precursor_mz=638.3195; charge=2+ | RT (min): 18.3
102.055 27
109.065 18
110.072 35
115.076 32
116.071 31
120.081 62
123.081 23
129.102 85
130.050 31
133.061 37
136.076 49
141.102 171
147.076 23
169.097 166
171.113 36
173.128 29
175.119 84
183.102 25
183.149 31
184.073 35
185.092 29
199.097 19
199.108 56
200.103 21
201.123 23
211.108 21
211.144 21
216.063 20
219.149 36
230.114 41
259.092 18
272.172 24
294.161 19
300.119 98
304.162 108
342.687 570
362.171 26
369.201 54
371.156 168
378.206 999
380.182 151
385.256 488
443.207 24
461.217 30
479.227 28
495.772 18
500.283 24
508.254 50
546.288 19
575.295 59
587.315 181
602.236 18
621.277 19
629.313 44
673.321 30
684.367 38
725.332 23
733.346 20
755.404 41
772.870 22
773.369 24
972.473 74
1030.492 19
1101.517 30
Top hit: (+42.01)-SVSARSAAAEER
Certainty: 0.90
Other contenders: none
Mods: acetylation on the N-terminus
Molecular formula: C50H86N18O21
Calculated mass: 1274.6215 Da
Precursor mass error: +2.3 ppm
Explained intensity: 10%
Neutral mass: 1274.624 Da
Residues the ladder does not order: V2-R5, S6-E10
What each peak is:
mz,ion
102.055,a1
130.050,b1
175.119,y1
201.123,a2
211.108,b2-H2O
304.162,y2
629.313,p-H2O²⁺
733.346,y7
972.473,b10
1030.492,y10-NH3
1101.517,b11

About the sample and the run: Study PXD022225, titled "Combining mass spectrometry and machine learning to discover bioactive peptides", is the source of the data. Taxon: Mus musculus. Experimental condition: material: brain; strain: C57BL/KS; genotype: Lepr db/+; health: lean control; time: age 15 weeks. The experiment did not involve protease digestion of the sample. Fragmentation type: HCD.